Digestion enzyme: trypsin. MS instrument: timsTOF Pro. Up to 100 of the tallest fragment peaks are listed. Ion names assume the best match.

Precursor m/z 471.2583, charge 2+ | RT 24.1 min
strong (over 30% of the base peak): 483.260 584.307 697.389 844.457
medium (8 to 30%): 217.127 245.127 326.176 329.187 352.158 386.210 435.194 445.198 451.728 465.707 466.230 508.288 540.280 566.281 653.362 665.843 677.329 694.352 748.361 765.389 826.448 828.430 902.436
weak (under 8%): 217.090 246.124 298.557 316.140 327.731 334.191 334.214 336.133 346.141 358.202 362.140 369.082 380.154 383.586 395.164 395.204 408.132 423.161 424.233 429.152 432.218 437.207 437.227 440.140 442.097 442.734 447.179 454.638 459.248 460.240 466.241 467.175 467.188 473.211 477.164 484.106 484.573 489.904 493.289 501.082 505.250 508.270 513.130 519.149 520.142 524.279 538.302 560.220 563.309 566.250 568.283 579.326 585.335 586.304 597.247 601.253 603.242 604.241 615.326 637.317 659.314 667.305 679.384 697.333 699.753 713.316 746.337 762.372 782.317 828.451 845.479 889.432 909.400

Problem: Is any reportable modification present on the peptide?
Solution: None to report.

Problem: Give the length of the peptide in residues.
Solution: 9 residues in total.

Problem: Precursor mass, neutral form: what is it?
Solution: First m/z − 1.00728, then × 2: 940.502 Da.

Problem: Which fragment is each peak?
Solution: a2 217.13, b2 245.13, y3 329.19, y4 386.21, b4 459.25, y5-NH3 466.23, y5 483.26, y6 584.31, y7-H2O 679.38, y7 697.39, y8-H2O 826.45, y8 844.46

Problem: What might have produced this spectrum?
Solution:
* PFLTPGPGR (high)

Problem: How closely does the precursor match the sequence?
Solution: The calculated m/z is 471.2638, so the error is -11.7 ppm.

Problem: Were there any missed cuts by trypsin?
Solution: Missed sites: 0.